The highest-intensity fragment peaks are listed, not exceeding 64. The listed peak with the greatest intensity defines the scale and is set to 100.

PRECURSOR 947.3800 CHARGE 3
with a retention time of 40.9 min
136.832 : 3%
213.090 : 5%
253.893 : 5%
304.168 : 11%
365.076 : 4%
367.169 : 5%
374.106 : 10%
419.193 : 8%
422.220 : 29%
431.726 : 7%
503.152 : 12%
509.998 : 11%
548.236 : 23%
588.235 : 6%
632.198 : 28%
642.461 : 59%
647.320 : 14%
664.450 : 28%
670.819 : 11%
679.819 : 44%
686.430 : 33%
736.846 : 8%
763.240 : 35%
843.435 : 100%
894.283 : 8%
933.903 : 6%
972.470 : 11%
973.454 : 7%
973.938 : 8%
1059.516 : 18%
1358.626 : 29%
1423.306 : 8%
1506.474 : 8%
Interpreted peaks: y7+ 843.435 | y12++ 679.819 | y12+ 1358.626 | y7++ 422.220 | y4+ 548.236 | y9+ 1059.516 | y5+ 647.320 | y8+ 972.470 | y12-H2O++ 670.819 | y2+ 304.168 | y13++ 736.846 | y3+ 419.193 | int. PD 213.090
Match: QDMEEMMSEQENPDSSEPVVEDER
Match confidence: high
Mods: none
Formula: C111H174N30O51S3
Monoisotopic mass: 2839.1106 Da
Explained intensity: 52%
Bond coverage: 9 of 23
Taxon: Homo sapiens
Neutral mass: 2839.118 Da

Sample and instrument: The origin of the sample is Homo sapiens. Fragmentation by HCD.